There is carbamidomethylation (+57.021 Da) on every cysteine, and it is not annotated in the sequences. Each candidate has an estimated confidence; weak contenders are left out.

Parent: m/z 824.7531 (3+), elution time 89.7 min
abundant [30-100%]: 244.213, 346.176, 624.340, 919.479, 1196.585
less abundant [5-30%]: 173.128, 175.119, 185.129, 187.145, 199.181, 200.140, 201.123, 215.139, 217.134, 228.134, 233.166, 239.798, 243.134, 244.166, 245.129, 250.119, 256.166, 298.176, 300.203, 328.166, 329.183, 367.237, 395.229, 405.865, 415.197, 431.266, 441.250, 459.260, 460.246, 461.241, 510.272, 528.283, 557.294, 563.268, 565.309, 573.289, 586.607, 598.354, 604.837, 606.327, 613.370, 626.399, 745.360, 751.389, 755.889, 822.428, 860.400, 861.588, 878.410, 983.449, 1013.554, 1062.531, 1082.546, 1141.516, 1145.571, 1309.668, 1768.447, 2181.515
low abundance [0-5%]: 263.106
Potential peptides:
* LAACFLDSLATLNYPAWGYGIR [99%]
Modified residues: only the fixed ones | Monoisotopic mass: 2471.2308 Da | Mass error: +2.7 ppm | Explained intensity: 38% | Bond coverage: 13 of 21 | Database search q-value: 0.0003 | Protein: Alpha-1,4 glucan phosphorylase (EHI_138380, C4M3I0) | Position in protein: 163-184 | Species: Entamoeba histolytica | Observed mass: 2471.237 Da
Fragment ions: {"175.119": "y(1)", "565.309": "y(5)", "751.389": "y(6)", "822.428": "y(7)", "919.479": "y(8)", "460.246": "y(8)++", "1082.546": "y(9)", "1196.585": "y(10)", "1309.668": "y(11)", "185.129": "b(2)", "256.166": "b(3)", "563.268": "b(5)", "878.410": "b(8)", "1062.531": "b(10)", "860.400": "b(8)-H2O", "1145.571": "b(11)-H2O", "329.183": "internal TLN"}

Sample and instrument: Biological source: Entamoeba histolytica HM-1:IMSS. Conditions of this sample: strain: HM-1:IMSS; material: trophozoites; genotype: empty vector (pEhEx-HA mock); treatment: DSP crosslinking; medium: BIS medium; extract: anti-HA co-immunoprecipitation eluate. Digestion: trypsin. Measured on Orbitrap Fusion Lumos.